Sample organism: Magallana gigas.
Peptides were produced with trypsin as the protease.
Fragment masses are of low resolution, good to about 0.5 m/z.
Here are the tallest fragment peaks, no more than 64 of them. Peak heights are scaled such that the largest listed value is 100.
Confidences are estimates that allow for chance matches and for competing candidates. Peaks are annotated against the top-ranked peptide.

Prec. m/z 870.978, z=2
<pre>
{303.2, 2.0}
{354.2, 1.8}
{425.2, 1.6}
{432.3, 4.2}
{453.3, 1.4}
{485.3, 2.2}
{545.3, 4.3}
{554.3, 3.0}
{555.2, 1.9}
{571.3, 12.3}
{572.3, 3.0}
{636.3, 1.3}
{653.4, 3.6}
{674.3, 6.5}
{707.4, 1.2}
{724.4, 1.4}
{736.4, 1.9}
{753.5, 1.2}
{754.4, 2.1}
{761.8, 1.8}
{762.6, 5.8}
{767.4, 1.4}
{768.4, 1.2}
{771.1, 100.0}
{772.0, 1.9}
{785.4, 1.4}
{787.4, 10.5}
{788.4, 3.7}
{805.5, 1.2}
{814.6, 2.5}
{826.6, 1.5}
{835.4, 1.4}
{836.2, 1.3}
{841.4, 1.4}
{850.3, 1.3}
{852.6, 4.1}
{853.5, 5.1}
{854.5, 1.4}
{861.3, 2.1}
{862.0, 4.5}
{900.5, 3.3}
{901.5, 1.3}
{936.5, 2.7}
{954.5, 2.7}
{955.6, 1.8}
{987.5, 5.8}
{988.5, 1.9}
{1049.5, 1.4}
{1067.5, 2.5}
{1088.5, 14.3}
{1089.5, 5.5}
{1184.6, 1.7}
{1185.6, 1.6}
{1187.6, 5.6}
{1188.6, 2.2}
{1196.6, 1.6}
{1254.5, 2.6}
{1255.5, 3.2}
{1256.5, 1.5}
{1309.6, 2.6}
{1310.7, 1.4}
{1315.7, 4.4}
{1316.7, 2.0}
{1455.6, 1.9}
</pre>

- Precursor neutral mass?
  Multiplying (m/z − 1.00728) by 2 gives a neutral mass of 1739.941 Da.

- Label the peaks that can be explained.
  432.3 y3+, 545.3 y4+, 674.3 y5+, 787.4 y6+, 900.5 y7+, 987.5 y8+, 1088.5 y9+, 1187.6 y10+, 1315.7 y11+, 771.1 y13++, 814.6 y14++, 554.3 b5+, 653.4 b6+, 754.4 b7+, 841.4 b8+, 954.5 b9+, 1067.5 b10+, 1196.6 b11+, 1309.6 b12+, 485.3 y8-H2O++, 936.5 b9-H2O+, 862.0 p-H2O++, 788.4 y6+ isotope, 901.5 y7+ isotope, 955.6 b9+ isotope, 988.5 y8+ isotope, 1089.5 y9+ isotope, 1188.6 y10+ isotope, 1310.7 b12+ isotope, 1316.7 y11+ isotope

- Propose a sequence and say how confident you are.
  {"LSPQQVTSILELEQR": 0.99}

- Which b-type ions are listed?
  b5, b6, b7, b8, b9, b10, b11 and b12.

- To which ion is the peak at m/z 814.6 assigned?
  The ion y14++ accounts for m/z 814.6: the last 14 residues (SPQQVTSILELEQR), charge 2+.